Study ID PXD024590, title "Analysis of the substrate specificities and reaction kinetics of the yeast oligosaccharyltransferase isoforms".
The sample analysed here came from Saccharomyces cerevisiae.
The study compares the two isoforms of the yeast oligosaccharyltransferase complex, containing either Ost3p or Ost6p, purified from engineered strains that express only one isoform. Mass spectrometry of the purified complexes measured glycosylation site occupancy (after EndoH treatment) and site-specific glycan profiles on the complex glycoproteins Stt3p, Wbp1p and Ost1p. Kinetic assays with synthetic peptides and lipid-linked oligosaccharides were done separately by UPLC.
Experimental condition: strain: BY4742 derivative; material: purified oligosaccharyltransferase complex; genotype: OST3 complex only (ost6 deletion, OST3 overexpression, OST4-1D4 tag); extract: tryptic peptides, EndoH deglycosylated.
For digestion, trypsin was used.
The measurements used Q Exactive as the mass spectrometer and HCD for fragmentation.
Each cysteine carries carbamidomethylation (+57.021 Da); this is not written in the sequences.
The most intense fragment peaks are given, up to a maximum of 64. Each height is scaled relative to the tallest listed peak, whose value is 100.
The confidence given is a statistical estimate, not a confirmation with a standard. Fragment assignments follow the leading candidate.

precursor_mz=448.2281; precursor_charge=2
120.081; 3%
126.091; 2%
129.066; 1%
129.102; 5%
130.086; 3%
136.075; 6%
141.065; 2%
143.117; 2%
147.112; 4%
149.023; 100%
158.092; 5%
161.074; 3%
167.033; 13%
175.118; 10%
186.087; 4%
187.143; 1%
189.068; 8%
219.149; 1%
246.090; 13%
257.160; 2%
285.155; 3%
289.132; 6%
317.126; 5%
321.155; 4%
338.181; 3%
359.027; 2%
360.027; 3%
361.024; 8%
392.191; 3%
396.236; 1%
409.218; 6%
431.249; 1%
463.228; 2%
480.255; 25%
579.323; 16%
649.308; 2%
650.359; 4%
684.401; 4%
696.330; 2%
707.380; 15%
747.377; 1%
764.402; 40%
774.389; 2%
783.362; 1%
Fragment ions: 175.12 [y1], 338.18 [y2], 409.22 [y3], 480.26 [y4], 579.32 [y5], 650.36 [y6], 707.38 [y7], 764.40 [y8], 189.07 [b2], 246.09 [b3], 317.13 [b4], 158.09 [y1-NH3], 321.16 [y2-NH3], 392.19 [y3-NH3], 463.23 [y4-NH3], 747.38 [y8-NH3], 161.07 [a2], 289.13 [a4], 129.07 [internal-GA], 186.09 [internal-GGA], 285.16 [internal-GGAV], 136.08 [immonium Y]
Candidate: MGGAVAAYR (99%)
Modified residues: none
Chemical formula: C38H62N12O11S
Calculated mass: 894.4382 Da
Error: +3.9 ppm
Bond coverage: 8 of 8
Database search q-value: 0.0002
Protein match: Glucose-signaling factor 2 (GSF2, Q04697)
Protein positions: 271-279
Neutral mass: 894.442 Da